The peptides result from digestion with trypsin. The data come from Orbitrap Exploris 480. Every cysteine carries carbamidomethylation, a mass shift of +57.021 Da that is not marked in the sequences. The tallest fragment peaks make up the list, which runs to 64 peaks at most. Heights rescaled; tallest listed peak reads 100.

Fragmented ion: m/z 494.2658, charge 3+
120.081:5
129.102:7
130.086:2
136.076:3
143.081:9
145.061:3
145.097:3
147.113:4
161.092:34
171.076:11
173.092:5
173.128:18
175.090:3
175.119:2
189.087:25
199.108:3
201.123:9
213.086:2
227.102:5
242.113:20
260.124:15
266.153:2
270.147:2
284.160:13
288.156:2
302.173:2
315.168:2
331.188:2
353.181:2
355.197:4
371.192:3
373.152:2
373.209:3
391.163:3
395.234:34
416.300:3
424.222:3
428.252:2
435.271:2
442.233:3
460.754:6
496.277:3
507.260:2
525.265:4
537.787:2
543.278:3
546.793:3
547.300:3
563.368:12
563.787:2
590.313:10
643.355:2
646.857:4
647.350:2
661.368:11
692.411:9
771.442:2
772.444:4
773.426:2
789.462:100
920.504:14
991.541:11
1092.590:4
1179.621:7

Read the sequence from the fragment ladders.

Precursor record: m/z 494.2658 | charge 3+ | neutral mass 1479.776 Da.

Starting from water plus a proton (19.018), the y series reads from the C-terminus:
y1 147.113: +128.095 = K
y3 416.300: +269.187 = maybe L/I + R; order not shown
y4 563.368: +147.068 = F
y5 692.411: +129.043 = E
y6 789.462: +97.051 = P
y7 920.504: +131.042 = M
y8 991.541: +71.037 = A
y9 1092.590: +101.049 = T
y10 1179.621: +87.031 = S
The whole peptide (MH+) lies 301.16 above the last y ion, matching a gap (residues unknown)

With a proton (1.007) as the starting point, the b ladder from the N-terminus reads:
b2 189.087: +188.080 = maybe G + M, or S + T; order not shown
b3 302.173: +113.086 = L/I

These steps get as far as [188.080]LSTAMPEF[269.187]K, leaving the gaps open. Any L could be I.

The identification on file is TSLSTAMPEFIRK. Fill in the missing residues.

188.080 = TS (calculated 188.080)
269.187 = IR (calculated 269.185)
The peptide's calculated mass is 1479.776 Da.

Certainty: near certain
Peak assignments:
120.081 → immonium F
129.102 → y1-H2O
130.086 → y1-NH3
145.097 → int. TA-CO
147.113 → y1
161.092 → a2
171.076 → b2-H2O
173.092 → int. TA
173.128 → int. SL-CO
189.087 → b2
199.108 → int. PE-CO
201.123 → int. SL
227.102 → int. PE
242.113 → int. STA-H2O
260.124 → int. STA
270.147 → int. SLS-H2O
284.160 → b3-H2O
288.156 → int. SLS
302.173 → b3
371.192 → b4-H2O
373.209 → int. LSTA
391.163 → int. STAM
395.234 → y6(2+)
416.300 → y3
460.754 → y7(2+)
496.277 → y8(2+)
537.787 → y9-H2O(2+)
543.278 → b6-H2O
546.793 → y9(2+)
547.300 → y9(2+)+i
563.368 → y4
590.313 → y10(2+)
643.355 → int. PEFIR
646.857 → y11(2+)
692.411 → y5
772.444 → y6-NH3
789.462 → y6
920.504 → y7
991.541 → y8
1092.590 → y9
1179.621 → y10